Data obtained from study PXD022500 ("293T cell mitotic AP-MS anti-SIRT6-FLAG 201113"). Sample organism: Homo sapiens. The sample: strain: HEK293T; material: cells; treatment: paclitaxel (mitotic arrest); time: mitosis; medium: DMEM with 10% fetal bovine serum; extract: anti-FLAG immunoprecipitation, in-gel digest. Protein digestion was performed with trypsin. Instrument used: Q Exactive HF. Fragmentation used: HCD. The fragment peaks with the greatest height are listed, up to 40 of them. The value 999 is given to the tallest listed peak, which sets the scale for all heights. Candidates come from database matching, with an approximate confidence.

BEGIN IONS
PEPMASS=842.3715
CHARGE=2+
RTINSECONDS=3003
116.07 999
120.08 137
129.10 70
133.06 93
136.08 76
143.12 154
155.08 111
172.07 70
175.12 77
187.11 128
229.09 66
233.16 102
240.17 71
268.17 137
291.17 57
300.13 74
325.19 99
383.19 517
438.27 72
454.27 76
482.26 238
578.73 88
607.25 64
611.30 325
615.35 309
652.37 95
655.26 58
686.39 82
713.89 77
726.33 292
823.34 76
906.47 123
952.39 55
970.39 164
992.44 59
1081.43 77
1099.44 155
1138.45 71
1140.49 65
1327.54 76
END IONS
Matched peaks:
y1+ +P 116.07
y2+ +A 187.11
b3+ +GIP 268.17
b4+ +G 325.19
b5+ +L 438.27
b7+ +DV 652.37
b11+ 1140.49
a2+ 143.12
a3+ 240.17
GGG internal 172.07
GGGG internal 229.09
PGLD internal 383.19
PGLDV internal 482.26
PGLDVE internal 611.30
Best match: GIPGLDVEDDEEGGGGAP - fairly confident
Elemental formula: C69H106N18O31; Theoretical neutral mass: 1682.7271 Da; Bond coverage: 7 of 17; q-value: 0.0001; Source protein: A-kinase anchor protein 8-like (AKAP8L, Q9ULX6); Order not shown by the fragments: G1-P3, D6-V7, E8-E11, E12-G16